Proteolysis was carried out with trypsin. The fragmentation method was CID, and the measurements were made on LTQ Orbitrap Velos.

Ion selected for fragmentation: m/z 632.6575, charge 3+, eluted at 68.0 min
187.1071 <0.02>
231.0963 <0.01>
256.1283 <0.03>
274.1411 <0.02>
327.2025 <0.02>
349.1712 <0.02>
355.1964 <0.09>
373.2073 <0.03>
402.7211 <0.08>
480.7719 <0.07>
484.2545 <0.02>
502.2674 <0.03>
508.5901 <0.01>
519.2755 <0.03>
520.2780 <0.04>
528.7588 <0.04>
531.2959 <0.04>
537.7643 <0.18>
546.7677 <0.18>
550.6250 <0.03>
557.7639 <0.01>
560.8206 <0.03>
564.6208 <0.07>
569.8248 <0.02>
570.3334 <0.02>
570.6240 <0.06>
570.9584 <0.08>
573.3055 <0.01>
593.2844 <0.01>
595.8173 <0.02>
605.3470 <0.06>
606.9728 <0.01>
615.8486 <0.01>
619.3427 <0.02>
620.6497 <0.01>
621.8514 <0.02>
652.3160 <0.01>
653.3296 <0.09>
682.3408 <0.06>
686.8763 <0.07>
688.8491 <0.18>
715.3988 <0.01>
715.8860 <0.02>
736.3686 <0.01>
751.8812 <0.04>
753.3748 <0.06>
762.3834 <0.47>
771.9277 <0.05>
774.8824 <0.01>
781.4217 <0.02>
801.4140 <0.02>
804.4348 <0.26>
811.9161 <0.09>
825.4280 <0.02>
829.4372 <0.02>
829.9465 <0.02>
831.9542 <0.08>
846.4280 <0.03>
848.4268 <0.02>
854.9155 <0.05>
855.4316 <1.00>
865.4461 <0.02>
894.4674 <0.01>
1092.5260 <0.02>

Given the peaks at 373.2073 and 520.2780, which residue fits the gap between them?
For a gap of 147.0707, the match is phenylalanine (F), with residue mass 147.0684.

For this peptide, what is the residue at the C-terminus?
Arginine, symbol R.

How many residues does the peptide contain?
Its length is 17 residues.

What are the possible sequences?
SVSVFADETRPYLQGAR, 99%

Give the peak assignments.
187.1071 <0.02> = b2
231.0963 <0.01> = internal-ET
256.1283 <0.03> = b3-H2O
274.1411 <0.02> = b3
327.2025 <0.02> = none
349.1712 <0.02> = none
355.1964 <0.09> = b4-H2O
373.2073 <0.03> = b4
402.7211 <0.08> = y7 2+
480.7719 <0.07> = y8 2+
484.2545 <0.02> = none
502.2674 <0.03> = b5-H2O
508.5901 <0.01> = none
519.2755 <0.03> = none
520.2780 <0.04> = b5
528.7588 <0.04> = none
531.2959 <0.04> = y9 2+
537.7643 <0.18> = b10-H2O 2+
546.7677 <0.18> = b10 2+
550.6250 <0.03> = none
557.7639 <0.01> = none
560.8206 <0.03> = none
564.6208 <0.07> = none
569.8248 <0.02> = none
570.3334 <0.02> = none
570.6240 <0.06> = y15 3+
570.9584 <0.08> = y15 3+ 13C
573.3055 <0.01> = b6-H2O
593.2844 <0.01> = none
595.8173 <0.02> = y10 2+
605.3470 <0.06> = none
606.9728 <0.01> = none
615.8486 <0.01> = none
619.3427 <0.02> = none
620.6497 <0.01> = none
621.8514 <0.02> = none
652.3160 <0.01> = none
653.3296 <0.09> = y11 2+
682.3408 <0.06> = none
686.8763 <0.07> = none
688.8491 <0.18> = y12 2+
715.3988 <0.01> = none
715.8860 <0.02> = none
736.3686 <0.01> = none
751.8812 <0.04> = none
753.3748 <0.06> = y13-H2O 2+
762.3834 <0.47> = y13 2+
771.9277 <0.05> = none
774.8824 <0.01> = none
781.4217 <0.02> = none
801.4140 <0.02> = none
804.4348 <0.26> = y7
811.9161 <0.09> = y14 2+
825.4280 <0.02> = none
829.4372 <0.02> = none
829.9465 <0.02> = none
831.9542 <0.08> = none
846.4280 <0.03> = y15-H2O 2+
848.4268 <0.02> = none
854.9155 <0.05> = none
855.4316 <1.00> = y15 2+
865.4461 <0.02> = none
894.4674 <0.01> = none
1092.5260 <0.02> = b10